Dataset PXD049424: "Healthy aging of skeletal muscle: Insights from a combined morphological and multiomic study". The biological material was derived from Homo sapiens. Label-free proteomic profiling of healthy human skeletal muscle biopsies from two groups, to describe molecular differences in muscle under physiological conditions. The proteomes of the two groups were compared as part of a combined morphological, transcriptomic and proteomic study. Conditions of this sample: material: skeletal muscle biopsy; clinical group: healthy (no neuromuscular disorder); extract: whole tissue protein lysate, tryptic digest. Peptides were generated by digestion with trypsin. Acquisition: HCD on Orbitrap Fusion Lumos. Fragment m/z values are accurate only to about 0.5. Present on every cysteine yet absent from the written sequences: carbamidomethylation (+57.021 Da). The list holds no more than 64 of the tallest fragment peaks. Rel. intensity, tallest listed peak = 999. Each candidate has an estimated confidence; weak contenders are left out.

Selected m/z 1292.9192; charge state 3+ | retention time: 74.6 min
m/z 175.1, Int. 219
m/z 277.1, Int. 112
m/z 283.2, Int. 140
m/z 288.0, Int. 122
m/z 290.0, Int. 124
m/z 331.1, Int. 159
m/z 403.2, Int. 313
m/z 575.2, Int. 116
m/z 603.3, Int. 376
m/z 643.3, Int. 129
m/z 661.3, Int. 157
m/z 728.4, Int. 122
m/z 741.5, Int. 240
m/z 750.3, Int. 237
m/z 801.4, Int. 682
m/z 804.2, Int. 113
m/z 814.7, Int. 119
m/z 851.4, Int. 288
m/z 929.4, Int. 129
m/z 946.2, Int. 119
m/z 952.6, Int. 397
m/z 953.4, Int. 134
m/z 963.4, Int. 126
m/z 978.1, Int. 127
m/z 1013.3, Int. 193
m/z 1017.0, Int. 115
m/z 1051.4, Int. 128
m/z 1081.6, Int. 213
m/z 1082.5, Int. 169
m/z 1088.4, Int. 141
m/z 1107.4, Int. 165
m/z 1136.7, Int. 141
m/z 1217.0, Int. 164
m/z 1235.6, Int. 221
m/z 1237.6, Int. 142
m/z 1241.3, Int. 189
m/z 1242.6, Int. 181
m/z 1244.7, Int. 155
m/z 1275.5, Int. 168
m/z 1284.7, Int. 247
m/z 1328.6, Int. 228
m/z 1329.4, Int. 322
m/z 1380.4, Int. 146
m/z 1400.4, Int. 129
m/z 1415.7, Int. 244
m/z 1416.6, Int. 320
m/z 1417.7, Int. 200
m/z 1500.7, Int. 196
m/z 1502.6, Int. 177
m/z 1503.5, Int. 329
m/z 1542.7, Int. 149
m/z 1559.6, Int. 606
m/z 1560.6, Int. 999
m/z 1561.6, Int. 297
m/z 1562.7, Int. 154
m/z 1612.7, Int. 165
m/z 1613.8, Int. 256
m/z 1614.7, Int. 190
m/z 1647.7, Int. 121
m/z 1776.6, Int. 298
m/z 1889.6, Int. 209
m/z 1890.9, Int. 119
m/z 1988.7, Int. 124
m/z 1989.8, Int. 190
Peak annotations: 175.1 y1 +R, 290.0 y2 +D, 403.2 y3 +L, 603.3 y5 +TV, 750.3 y6 +F, 851.4 y7 +T, 952.6 y8 +T, 1081.6 y9 +E, 1328.6 y11 +SC, 1415.7 y12 +S, 1502.6 y13 +S, 1559.6 y14 +G, 1988.7 y18, 1051.4 y19^2 +I, 963.4 b8, 1107.4 b10 +SG, 1235.6 b11 +Q, 1275.5 b23^2, 1542.7 y14-17, 283.2 a2, 953.4 y8 13C, 1082.5 y9 13C
Candidates, best first:
1. FYSAELHDSGQYTFEISNEVGSSSCETTFTVLDR	high
Elemental formula: C168H246N42O62S
Calculated monoisotopic mass: 3875.7108 Da